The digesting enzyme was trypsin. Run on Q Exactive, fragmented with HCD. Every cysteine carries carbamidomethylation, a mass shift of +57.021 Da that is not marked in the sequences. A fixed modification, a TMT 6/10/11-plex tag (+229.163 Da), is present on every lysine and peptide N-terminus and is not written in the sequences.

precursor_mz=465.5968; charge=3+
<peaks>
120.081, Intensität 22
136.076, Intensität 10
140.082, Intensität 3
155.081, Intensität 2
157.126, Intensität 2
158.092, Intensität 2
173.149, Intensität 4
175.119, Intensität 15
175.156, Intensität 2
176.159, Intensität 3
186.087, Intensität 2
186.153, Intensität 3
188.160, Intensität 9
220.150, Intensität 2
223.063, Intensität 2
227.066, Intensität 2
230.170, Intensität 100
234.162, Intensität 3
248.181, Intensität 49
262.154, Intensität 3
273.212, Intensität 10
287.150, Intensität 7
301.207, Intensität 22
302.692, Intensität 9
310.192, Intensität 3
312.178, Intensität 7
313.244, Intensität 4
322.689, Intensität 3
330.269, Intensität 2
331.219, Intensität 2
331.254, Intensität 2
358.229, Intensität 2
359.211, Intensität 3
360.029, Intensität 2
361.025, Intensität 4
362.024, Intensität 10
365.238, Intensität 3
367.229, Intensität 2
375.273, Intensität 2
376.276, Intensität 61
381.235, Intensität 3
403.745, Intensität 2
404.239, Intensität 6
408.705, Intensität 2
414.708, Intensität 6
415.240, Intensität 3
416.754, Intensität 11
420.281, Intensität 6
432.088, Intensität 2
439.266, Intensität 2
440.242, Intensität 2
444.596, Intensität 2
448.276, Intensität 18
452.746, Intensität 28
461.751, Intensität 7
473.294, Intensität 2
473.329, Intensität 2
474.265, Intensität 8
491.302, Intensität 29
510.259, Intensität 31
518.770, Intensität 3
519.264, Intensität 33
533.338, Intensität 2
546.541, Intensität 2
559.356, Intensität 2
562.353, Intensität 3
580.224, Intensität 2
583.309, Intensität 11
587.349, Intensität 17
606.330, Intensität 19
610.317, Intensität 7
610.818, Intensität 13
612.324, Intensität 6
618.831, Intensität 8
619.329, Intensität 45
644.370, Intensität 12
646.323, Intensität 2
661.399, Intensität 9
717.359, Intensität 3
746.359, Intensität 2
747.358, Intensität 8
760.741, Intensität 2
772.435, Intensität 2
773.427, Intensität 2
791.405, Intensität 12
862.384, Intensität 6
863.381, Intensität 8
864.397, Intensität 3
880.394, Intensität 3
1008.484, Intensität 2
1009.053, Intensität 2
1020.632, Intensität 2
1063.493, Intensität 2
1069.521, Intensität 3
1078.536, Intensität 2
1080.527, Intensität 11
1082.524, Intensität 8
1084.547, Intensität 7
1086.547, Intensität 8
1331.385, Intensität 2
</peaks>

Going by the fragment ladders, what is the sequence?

Charge 3+ and m/z 465.5968 put the neutral mass of the precursor at 1393.769 Da.

Starting from water plus a proton (19.018), the y series reads from the C-terminus:
y1 376.276: +357.258 = K(+229.16)
y2 491.302: +115.026 = D
y3 606.330: +115.028 = D
y5 791.405: +185.075 = possibly A + N, or G + Q
What remains between the final y ion and the whole peptide (MH+)? 603.37 = an unresolved gap

b-ion series, N-terminus onward, starting at 1.007 (a proton):
b1 301.207: +300.200 = A with the terminal +229.16
b2 448.276: +147.069 = F
b4 661.399: +213.123 = possibly G + R, or N + V

From b 448.276, y 791.405 and the neutral mass: 156.10 = R
From b 661.399, y 791.405 and the neutral mass: 57.02 = G
From b 661.399, y 606.330 and the neutral mass: 128.05 = Q

The sequence assigned to this spectrum is AFRGQDDK, and its computed mass is 1393.772 Da.

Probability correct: 0.99
Labelled peaks: 120.081 immonium F, 230.170 cleaved tag, 273.212 a1, 301.207 b1, 302.692 b3²⁺, 322.689 b4-NH3²⁺, 376.276 y1, 420.281 a2, 448.276 b2, 452.746 b6²⁺, 473.294 y2-H2O, 491.302 y2, 510.259 b7²⁺, 587.349 b3-NH3, 606.330 y3, 644.370 b4-NH3, 661.399 b4, 717.359 y4-NH3, 772.435 b5-NH3, 791.405 y5